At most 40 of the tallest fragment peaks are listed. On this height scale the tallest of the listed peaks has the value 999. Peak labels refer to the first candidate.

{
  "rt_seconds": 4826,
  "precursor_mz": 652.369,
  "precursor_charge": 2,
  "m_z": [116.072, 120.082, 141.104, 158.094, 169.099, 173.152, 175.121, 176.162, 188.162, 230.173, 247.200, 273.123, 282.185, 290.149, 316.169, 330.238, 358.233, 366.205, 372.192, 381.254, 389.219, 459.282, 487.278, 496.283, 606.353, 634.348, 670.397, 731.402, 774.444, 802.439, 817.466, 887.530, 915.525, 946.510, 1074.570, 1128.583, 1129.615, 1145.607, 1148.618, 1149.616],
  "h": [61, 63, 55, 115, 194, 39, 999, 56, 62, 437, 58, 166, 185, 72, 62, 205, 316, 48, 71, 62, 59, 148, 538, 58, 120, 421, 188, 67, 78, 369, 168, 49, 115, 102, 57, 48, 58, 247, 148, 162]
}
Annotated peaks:
imm F	120.082
int PA-CO	141.104
y1-NH3	158.094
int PA	169.099
y1	175.121
intact tag	230.173
y2-NH3	273.123
int PAI	282.185
y2	290.149
int FPA	316.169
a1	330.238
b1	358.233
y3-NH3	372.192
int PAIV	381.254
y3	389.219
a2	459.282
b2	487.278
int PAIVD	496.283
a3	606.353
b3	634.348
y6	670.397
b4	731.402
a5	774.444
b5	802.439
y7	817.466
a6	887.530
b6	915.525
y8	946.510
b8	1129.615
Call: (tmt)-QEFPAIVDR
Confidence in the match: confident
Close rivals: none close
Formula: C56[13C]4H95N14[15N]O17
Calculated mass: 1302.7135 Da
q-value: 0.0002
Protein match: CO-methylating acetyl-CoA synthase (Dhaf_2797, B8FXA2)
Protein positions: 451-459
Protein's organism: Desulfitobacterium hafniense
Residues the ladder does not order: none

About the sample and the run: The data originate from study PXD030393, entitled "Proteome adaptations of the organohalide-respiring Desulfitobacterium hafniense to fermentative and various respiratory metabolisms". Taxon: Desulfitobacterium hafniense DCB-2. Conditions of this sample: strain: DCB-2; material: cells; extract: OFF-Gel peptide fraction; fraction: 01. Peptides were generated by digestion with trypsin. MS/MS on Orbitrap Fusion Lumos, fragmentation by HCD.